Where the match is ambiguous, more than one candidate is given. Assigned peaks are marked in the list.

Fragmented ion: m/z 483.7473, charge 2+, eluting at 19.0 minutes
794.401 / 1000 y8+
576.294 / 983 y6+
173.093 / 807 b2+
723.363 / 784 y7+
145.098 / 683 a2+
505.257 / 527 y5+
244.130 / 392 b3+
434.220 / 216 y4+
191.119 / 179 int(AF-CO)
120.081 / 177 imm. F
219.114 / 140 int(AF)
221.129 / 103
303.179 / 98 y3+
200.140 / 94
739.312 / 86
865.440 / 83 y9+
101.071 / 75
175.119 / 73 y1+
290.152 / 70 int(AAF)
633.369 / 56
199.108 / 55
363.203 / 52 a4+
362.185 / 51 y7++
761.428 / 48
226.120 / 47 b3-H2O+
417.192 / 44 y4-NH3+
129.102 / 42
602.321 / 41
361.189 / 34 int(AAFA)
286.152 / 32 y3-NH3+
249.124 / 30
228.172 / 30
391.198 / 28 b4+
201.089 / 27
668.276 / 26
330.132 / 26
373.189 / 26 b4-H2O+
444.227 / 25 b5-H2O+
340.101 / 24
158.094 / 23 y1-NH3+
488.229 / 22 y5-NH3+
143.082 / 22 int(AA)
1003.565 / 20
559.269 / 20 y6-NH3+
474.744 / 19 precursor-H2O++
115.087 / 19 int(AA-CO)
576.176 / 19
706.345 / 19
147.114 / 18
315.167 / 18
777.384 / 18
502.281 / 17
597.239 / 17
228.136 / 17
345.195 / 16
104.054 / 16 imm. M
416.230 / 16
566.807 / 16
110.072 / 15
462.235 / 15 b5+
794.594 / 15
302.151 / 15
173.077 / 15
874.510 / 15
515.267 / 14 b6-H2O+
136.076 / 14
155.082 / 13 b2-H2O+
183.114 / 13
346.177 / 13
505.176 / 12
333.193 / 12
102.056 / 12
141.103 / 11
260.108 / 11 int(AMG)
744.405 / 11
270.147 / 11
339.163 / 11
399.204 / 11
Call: TAAFAAMGAR - very high, 99%
Chemical formula: C41H67N13O12S
Error: +4.9 ppm
Explained intensity: 85%
From protein: Methionine synthase (DVU_1585, Q72BP9)
Protein positions: 257-266
Taxon: Nitratidesulfovibrio vulgaris

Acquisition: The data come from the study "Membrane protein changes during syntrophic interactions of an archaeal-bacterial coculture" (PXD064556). Species in the dataset: Nitratidesulfovibrio vulgaris str. Hildenborough and Methanococcus maripaludis S2. Stationary-phase cells pelleted, washed, sonicated in Tris; 100 µg protein reduced, alkylated and trypsin-digested by protein aggregation capture; peptides analysed by EASY nanoLC1000 with Orbitrap Exploris 480 MS/MS, label-free. The sample: material: whole cells; medium: CCMA medium, anaerobic, 37 °C; time: stationary phase. The digest was prepared with trypsin. Note that the data were acquired on Orbitrap Exploris 480 with HCD fragmentation.